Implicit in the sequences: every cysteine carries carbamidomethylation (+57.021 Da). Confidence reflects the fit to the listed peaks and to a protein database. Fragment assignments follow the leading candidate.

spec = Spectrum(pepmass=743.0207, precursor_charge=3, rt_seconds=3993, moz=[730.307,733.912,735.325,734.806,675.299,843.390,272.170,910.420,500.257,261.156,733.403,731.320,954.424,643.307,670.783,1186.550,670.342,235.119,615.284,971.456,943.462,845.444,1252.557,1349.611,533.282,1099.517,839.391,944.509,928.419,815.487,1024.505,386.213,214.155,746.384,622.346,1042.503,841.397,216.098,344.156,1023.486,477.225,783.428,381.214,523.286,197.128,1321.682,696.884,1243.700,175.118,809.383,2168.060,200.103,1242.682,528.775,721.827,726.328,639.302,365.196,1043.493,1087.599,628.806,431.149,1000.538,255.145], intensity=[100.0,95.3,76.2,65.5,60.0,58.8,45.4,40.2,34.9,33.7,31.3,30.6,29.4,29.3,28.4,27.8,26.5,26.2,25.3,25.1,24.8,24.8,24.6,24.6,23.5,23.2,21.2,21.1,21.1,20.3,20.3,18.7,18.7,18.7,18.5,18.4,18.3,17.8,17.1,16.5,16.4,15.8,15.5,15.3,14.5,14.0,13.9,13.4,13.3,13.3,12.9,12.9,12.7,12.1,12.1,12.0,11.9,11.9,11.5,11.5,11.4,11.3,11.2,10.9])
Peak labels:
175.118 → y1
272.170 → y2
386.213 → y3
500.257 → y4
615.284 → y5
730.307 → y6
843.390 → y7
971.456 → y8
1042.503 → y9
1099.517 → y10
1186.550 → y11
365.196 → b3
841.397 → b7
928.419 → b8
628.806 → b12^2
255.145 → y2-NH3
954.424 → y8-NH3
477.225 → y8-H2O^2
910.420 → b8-H2O
1023.486 → b9-H2O
216.098 → int. SGA
344.156 → int. SGAQ
Candidate: NLHQSNFSLSGAQIDDNNPR
Confidence: high
Mods: none | Mass error: -0.5 ppm | Share of listed intensity explained: 37% | Cleavages seen: 14 of 19 | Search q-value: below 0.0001 | From protein: Dihydropyrimidinase-related protein 1 (Crmp1, P97427) | Protein positions: 533-552 | Observed mass: 2226.040 Da

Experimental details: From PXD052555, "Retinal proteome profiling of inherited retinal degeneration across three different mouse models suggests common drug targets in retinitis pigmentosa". Organism: Mus musculus. Experimental condition: material: retina; genotype: wild type; health: healthy; time: postnatal day 38; setting: dark rearing to postnatal day 28, then cyclic light rearing for 9 days; sex: female. Peptides were produced with trypsin as the protease. The measurements used Q Exactive as the mass spectrometer and HCD for fragmentation.